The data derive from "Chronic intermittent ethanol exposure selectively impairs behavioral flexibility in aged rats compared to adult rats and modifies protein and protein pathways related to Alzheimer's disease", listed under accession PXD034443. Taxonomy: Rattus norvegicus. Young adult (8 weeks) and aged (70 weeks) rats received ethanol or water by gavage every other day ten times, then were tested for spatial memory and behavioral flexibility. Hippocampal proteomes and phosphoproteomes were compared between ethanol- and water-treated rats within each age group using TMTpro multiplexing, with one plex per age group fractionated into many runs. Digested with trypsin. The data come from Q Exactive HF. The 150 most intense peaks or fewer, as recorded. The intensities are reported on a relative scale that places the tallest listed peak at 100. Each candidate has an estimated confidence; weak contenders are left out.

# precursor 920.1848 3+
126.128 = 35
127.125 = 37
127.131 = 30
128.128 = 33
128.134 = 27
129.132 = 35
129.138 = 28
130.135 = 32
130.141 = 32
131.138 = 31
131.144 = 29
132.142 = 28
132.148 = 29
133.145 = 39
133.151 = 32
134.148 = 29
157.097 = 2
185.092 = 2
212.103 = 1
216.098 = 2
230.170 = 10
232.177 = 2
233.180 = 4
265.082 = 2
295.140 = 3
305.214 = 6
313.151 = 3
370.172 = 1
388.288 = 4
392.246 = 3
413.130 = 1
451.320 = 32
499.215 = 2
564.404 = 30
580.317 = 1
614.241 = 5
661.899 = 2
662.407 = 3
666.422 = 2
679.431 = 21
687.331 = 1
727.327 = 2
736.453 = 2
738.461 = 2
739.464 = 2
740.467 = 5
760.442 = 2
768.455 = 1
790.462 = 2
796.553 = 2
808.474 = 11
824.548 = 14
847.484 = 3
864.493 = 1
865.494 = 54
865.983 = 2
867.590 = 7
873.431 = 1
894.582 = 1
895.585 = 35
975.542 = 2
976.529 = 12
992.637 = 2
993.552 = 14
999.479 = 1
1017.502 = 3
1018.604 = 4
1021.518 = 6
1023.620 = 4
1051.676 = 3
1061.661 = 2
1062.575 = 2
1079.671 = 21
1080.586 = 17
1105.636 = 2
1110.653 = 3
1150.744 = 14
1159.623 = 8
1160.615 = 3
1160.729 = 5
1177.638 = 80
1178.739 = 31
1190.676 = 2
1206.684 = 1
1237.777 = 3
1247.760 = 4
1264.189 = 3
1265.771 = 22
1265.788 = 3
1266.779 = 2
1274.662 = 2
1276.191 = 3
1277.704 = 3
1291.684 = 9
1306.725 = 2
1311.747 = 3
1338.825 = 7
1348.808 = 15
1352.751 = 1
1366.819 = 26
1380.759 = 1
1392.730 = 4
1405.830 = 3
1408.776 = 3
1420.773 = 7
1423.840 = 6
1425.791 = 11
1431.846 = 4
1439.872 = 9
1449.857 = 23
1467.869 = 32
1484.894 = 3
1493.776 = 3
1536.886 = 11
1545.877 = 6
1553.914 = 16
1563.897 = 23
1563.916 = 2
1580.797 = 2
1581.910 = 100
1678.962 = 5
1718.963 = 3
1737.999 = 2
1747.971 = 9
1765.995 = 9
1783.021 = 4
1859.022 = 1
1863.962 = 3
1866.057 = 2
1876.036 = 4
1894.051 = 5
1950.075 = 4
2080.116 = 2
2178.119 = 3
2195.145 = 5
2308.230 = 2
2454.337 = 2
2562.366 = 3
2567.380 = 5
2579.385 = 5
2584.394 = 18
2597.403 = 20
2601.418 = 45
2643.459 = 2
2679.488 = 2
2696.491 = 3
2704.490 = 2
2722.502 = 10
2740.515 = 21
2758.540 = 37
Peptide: [TMTpro]-SK[TMTpro]APSVSTTNPSQGEDLK[TMTpro] 0.99
Formula: C100[13C]21H203N25[15N]6O40; Calculated mass: 2757.5330 Da; Cleavages seen: 17 of 17
Fragment assignments: y1 +K[TMTpro] at 451.320 | y2 +L at 564.404 | y3 +D at 679.431 | y4 +E at 808.474 | y5 +G at 865.494 | y6 +Q at 993.552 | y7 +S at 1080.586 | y8 +P at 1177.638 | y9 +N at 1291.684 | y10 +T at 1392.730 | y11 +T at 1493.776 | y12 +S at 1580.797 | y15 +PSV at 1863.962 | b1 +[TMTpro]-S at 392.246 | b2 +K[TMTpro] at 824.548 | b3 +A at 895.585 | b4 +P at 992.637 | b5 +S at 1079.671 | b6 +V at 1178.739 | b7 +S at 1265.771 | b8 +T at 1366.819 | b9 +T at 1467.869 | b10 +N at 1581.910 | b11 +P at 1678.962 | b12 +S at 1765.995 | b13 +Q at 1894.051 | b15 +GE at 2080.116 | b16 +D at 2195.145 | b17 +L at 2308.230 | y3-NH3 at 662.407 | y4-H2O at 790.462 | y5-H2O at 847.484 | y6-H2O at 975.542 | y6-NH3 at 976.529 | y7-H2O at 1062.575 | y8-H2O at 1159.623 | y8-H2O++ at 580.317 | y9-NH3 at 1274.662 | b5-H2O at 1061.661 | b6-H2O at 1160.729 | b7-H2O at 1247.760 | b8-H2O at 1348.808 | b9-H2O at 1449.857 | b10-H2O at 1563.897 | b12-H2O at 1747.971 | b13-H2O at 1876.036 | b16-NH3 at 2178.119 | a2 at 796.553 | a3 at 867.590 | a5 at 1051.676 | a6 at 1150.744 | a7 at 1237.777 | a8 at 1338.825 | a9 at 1439.872 | a10 at 1553.914 | a12 at 1737.999 | a13 at 1866.057 | precursor at 2758.540 | internal-PS-CO at 157.097 | internal-PS at 185.092 | internal-NP at 212.103 | internal-TN at 216.098 | internal-TNP-H2O at 295.140 | internal-TNP at 313.151 | internal-PSQG at 370.172 | internal-PSQGE at 499.215 | internal-PSQGED at 614.241 | whole tag at 305.214 | reporter at 126.128 | reporter at 127.125 | reporter at 127.131 | reporter at 128.128 | reporter at 128.134 | reporter at 129.132 | reporter at 129.138 | reporter at 130.135 | reporter at 130.141 | reporter at 131.138 | reporter at 131.144 | reporter at 132.142 | reporter at 132.148 | reporter at 133.145 | reporter at 133.151 | reporter at 134.148 | b7 isotope at 1266.779